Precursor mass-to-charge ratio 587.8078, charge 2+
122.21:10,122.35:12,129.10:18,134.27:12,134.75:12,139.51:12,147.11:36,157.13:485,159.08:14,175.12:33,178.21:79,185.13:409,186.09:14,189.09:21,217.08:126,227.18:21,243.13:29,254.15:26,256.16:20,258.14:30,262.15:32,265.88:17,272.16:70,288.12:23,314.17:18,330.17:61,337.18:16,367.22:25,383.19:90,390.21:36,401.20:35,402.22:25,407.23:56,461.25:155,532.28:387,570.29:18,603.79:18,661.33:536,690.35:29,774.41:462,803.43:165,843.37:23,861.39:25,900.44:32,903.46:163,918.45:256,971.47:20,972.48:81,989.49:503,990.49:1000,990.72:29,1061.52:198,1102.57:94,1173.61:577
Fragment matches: 990.49 y9 | 661.33 y6 | 157.13 a2 | 774.41 y7 | 185.13 b2 | 532.28 y5 | 1061.52 y10 | 903.46 y8 | 461.25 y4 | 217.08 internal SE | 383.19 b4-H2O | 972.48 y9-H2O | 272.16 b3 | 330.17 internal SEL | 390.21 y3 | 401.20 b4 | 175.12 y1 | 262.15 y2 | 243.13 internal EL | 254.15 b3-H2O | 288.12 internal ASE | 189.09 internal SE-CO | 159.08 internal AS
Interpretation: LASELEAAQSR, 99%
Mass error: +1.8 ppm | Intensity explained: 67% | Backbone bonds with an ion: 10 of 10 | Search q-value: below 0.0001 | Precursor neutral mass: 1173.601 Da

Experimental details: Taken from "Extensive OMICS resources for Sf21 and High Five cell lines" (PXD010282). The study covers Spodoptera frugiperda and Trichoplusia ni. Experimental condition: strain: High Five; material: cells; extract: tryptic peptides, high pH reversed-phase prefractionated; method: MaxQuant Andromeda peak list, HCD FTMS. Proteolysis was carried out with trypsin. These are deconvoluted peaks, so an ion of higher charge, the precursor included, can appear at its 1+ m/z.